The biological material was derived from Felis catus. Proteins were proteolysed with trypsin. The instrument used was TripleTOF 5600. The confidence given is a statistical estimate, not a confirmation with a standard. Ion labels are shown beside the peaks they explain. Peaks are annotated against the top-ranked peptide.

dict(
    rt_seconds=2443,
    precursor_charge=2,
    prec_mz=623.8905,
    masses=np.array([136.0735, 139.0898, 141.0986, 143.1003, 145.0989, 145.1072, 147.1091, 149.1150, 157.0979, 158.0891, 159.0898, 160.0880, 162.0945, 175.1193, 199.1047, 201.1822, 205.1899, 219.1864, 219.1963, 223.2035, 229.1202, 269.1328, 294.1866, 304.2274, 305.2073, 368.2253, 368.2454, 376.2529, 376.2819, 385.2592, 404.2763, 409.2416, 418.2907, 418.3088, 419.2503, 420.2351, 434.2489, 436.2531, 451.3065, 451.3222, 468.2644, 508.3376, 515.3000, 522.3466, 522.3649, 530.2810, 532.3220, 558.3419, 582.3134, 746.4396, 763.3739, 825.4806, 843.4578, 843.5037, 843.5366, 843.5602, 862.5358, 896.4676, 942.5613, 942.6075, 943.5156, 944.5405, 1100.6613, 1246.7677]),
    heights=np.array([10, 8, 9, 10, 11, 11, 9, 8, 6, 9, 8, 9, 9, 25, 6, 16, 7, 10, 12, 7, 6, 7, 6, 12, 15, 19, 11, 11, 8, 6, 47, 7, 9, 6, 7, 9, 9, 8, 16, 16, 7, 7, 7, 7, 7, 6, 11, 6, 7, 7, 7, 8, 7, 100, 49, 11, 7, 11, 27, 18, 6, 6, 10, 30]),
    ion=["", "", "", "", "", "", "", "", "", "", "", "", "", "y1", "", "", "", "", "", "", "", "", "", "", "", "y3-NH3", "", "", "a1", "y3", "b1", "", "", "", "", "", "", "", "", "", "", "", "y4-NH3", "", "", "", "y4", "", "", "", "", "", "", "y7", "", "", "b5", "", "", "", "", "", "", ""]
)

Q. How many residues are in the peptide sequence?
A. It contains 8 residues.

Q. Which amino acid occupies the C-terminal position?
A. R, that is, arginine.

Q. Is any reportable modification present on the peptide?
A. Yes, namely an iTRAQ 8-plex tag on the N-terminus.

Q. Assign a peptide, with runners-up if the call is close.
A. (+304.21)-VPTIFPLR [probable]

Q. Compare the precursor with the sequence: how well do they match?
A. The deviation from the calculated m/z of 623.8949 is -7.0 ppm.

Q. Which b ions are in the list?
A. b1 and b5.

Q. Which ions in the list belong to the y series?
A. y1, y3, y4 and y7.